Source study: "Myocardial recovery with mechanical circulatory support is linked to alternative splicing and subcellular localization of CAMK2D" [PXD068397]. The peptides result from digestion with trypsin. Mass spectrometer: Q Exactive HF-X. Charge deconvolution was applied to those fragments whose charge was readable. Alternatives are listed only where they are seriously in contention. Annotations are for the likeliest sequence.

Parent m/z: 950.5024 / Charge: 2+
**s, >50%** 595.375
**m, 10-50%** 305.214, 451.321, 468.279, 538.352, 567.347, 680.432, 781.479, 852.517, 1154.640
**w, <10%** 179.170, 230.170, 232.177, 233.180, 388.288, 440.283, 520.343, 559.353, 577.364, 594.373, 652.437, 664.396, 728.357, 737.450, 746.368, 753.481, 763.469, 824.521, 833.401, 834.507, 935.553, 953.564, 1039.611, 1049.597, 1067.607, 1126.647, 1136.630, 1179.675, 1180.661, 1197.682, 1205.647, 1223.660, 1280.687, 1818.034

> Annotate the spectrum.
y1+: 451.321
y2+: 538.352
y3+: 595.375
y4+: 746.368
y5+: 833.401
b1+: 468.279
b2+: 567.347
b3+: 680.432
b4+: 781.479
b5+: 852.517
b6+: 953.564
b7+: 1067.607
b8+: 1154.640
y2-H2O+: 520.343
y3-H2O+: 577.364
y4-H2O+: 728.357
b4-H2O+: 763.469
b5-H2O+: 834.507
b6-H2O+: 935.553
b7-H2O+: 1049.597
b8-H2O+: 1136.630
a1+: 440.283
a3+: 652.437
a4+: 753.481
a5+: 824.521
a7+: 1039.611
a8+: 1126.647
cleaved tag: 305.214

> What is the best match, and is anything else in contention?
1) (tmtpro)-YVITATNSC(triox)GSK(tmtpro) (0.90)

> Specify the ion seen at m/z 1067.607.
m/z: 1067.607 | Ion: b7+ | Description: the first 7 residues (YVITATN), charge 1+

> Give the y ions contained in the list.
y1, y2, y3, y4 and y5.

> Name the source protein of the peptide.
Titin (TTN, Q8WZ42), residues 16101 to 16112.